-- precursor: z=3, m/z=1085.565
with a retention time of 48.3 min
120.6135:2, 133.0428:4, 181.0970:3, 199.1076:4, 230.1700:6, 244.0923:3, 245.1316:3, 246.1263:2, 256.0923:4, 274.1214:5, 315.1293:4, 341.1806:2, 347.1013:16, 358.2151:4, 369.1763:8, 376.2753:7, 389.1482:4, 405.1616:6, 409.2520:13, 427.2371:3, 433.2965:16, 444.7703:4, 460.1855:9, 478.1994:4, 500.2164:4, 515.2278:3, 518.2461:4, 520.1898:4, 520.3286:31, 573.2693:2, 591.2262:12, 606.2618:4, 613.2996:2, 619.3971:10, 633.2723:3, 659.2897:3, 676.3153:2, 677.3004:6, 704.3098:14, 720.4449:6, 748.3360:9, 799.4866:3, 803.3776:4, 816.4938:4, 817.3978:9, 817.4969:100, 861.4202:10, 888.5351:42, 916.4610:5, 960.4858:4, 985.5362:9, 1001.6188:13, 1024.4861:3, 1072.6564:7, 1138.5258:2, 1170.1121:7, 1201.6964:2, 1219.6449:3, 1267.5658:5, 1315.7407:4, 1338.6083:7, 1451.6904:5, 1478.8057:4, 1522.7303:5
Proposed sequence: ADC[+57.0215]IMILVPDQHQAAIYNEAIAPTVSGK[+229.1629] [very high]
Chemical formula: C140[13C]4H233N36[15N]O44S2
Explained intensity: 79%
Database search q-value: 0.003
Source protein: Ketol-acid reductoisomerase (NADP(+)) (ilvC, A0A6P1ZGI2)
Neutral mass: 3253.673 Da
Stretches of unproven order: A1-C3, P9-I16
Peaks accounted for:
  133.0428 immonium C(cam)
  181.0970 int. PT-18
  199.1076 int. PT
  230.1700 intact tag
  244.0923 int. DQ
  245.1316 int. IM
  246.1263 int. C[+57.0215]I-28
  274.1214 int. C[+57.0215]I
  315.1293 int. NEA
  347.1013 b3
  358.2151 int. IMI
  376.2753 y1
  389.1482 int. DC[+57.0215]I
  405.1616 int. C[+57.0215]IM
  409.2520 y6(2+)
  433.2965 y2
  444.7703 y7(2+)
  460.1855 b4
  518.2461 int. C[+57.0215]IMI
  520.1898 int. DC[+57.0215]IM
  520.3286 y3
  591.2262 b5
  606.2618 int. PDQHQ
  619.3971 y4
  676.3153 a6
  677.3004 int. PDQHQA
  704.3098 b6
  720.4449 y5
  799.4866 y6-18
  817.3978 b7
  817.4969 y6
  888.5351 y7
  916.4610 b8
  1001.6188 y8
  1072.6564 y9
  1170.1121 y20(2+)
  1201.6964 y10
  1219.6449 y21(2+)
  1315.7407 y11
  1478.8057 y12

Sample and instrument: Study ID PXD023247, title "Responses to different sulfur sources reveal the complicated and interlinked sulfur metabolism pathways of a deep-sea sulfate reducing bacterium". Organism(s): Oceanidesulfovibrio marinus. Experimental condition: run type: fraction series; strain: CS1; material: cells. Proteolysis: trypsin. Measured on Q Exactive Plus (HCD).